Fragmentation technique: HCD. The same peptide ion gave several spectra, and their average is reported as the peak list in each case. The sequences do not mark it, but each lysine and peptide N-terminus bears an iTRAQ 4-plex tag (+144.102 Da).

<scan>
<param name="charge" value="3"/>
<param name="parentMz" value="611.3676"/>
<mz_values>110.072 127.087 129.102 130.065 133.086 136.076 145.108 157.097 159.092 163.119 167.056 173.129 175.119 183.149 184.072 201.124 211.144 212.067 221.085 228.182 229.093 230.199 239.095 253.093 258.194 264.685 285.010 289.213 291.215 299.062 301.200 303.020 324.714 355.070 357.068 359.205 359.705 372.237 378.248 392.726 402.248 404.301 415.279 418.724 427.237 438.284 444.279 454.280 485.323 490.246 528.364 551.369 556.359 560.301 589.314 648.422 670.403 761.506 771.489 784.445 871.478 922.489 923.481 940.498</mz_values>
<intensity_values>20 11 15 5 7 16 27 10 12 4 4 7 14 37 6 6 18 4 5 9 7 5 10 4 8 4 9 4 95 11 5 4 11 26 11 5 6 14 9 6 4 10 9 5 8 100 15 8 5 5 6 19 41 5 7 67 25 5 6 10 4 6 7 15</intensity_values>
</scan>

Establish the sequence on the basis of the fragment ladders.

The precursor, m/z 611.3676 with charge state 3+, has neutral mass 1831.081 Da.

y ions: C-terminus first, starting mass water plus a proton (19.018):
y1 291.215: +272.197 = K(+144.10)
y2 438.284: +147.069 = F
y3 551.369: +113.085 = L/I
y4 648.422: +97.053 = P
y5 761.506: +113.084 = L/I
Last y ion to whole peptide (MH+): 1070.58 = unidentified residues

The b series goes from the N-terminus, and its starting value is a proton (1.007):
b1 258.194: +257.187 = L/I with the terminal +144.10
b2 372.237: +114.043 = N
b4 556.359: +184.122 = tentatively A + L/I, order unknown
b5 670.403: +114.044 = N
b6 784.445: +114.042 = N
b7 871.478: +87.033 = S

Given the precursor mass, the b ion at 871.478 and the y ion at 761.506 break bonds that are 200.11 apart: tentatively L/I + S, or T + V, order unknown

What the steps support is LN[184.122 Da]NNS[200.11 Da]LPLFK; they leave the rest open. I and L are not distinguished.

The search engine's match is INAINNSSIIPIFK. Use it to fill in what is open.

Gap 184.122 -> AI (184.121)
Gap 200.11 -> SI (200.116)
The whole peptide comes to 1831.081 Da, against 1831.081 measured.

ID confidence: 0.99
Matched peaks: 438.284 (y2); 291.215 (y1); 648.422 (y4); 556.359 (b4); 183.149 (internal IP-CO); 145.108 (whole tag); 670.403 (b5); 551.369 (y3); 211.144 (internal IP); 940.498 (b8-H2O); 372.237 (b2); 324.714 (y4++); 784.445 (b6); 415.279 (a3); 258.194 (b1); 173.129 (internal SI-CO); 229.093 (internal NN); 528.364 (a4); 201.124 (internal SI); 761.506 (y5); 230.199 (a1); 871.478 (b7)